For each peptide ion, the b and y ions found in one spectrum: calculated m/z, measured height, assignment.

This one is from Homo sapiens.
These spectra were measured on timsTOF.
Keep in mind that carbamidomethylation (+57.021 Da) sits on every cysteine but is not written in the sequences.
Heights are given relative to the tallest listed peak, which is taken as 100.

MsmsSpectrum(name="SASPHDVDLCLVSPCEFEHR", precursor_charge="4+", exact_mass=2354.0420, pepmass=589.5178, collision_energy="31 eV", ms2=[(312.178,39,"y2"),(439.185,24,"y6^2"),(441.220,31,"y3"),(487.711,100,"y7^2"),(531.227,51,"y8^2"),(580.761,45,"y9^2"),(588.289,12,"y4"),(595.247,28,"b6"),(598.274,83,"b11^2"),(637.303,20,"y10^2"),(694.315,22,"b7"),(717.319,44,"y11^2"),(717.331,14,"y5"),(809.342,40,"b8"),(877.362,17,"y6"),(922.427,23,"b9"),(957.922,46,"b17^2"),(974.415,29,"y7"),(1061.447,92,"y8"),(1082.457,54,"b10"),(1160.515,17,"y9")])

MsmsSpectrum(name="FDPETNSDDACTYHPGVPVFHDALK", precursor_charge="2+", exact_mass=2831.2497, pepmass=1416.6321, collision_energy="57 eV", ms2=[(730.388,47,"y6"),(791.321,32,"b7"),(906.348,100,"b8"),(926.509,63,"y8"),(1021.375,50,"b9")])

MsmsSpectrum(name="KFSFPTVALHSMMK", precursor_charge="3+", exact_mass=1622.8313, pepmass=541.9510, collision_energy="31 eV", ms2=[(409.207,84,"y7^2"),(496.226,41,"y4"),(509.265,9,"y9^2"),(510.271,69,"b4"),(557.791,69,"y10^2"),(564.814,28,"b10^2"),(631.325,100,"y11^2"),(633.285,27,"y5"),(708.372,60,"b6"),(746.369,36,"y6"),(807.440,43,"b7"),(817.406,75,"y7"),(916.474,34,"y8"),(1114.575,18,"y10")])

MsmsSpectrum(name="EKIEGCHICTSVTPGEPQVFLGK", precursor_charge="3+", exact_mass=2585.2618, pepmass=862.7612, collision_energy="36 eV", ms2=[(536.295,82,"y10^2"),(563.355,74,"y5"),(586.819,98,"y11^2"),(614.776,100,"b10^2"),(658.292,68,"b11^2"),(707.826,54,"b12^2"),(717.324,49,"b6"),(758.350,61,"b13^2"),(788.466,75,"y7"),(835.387,91,"b15^2"),(854.383,74,"b7"),(899.909,62,"b16^2"),(967.467,10,"b8"),(974.531,45,"y9"),(1012.464,10,"b18^2"),(1071.583,47,"y10"),(1127.497,10,"b9"),(1172.631,9,"y11"),(1228.545,67,"b10")])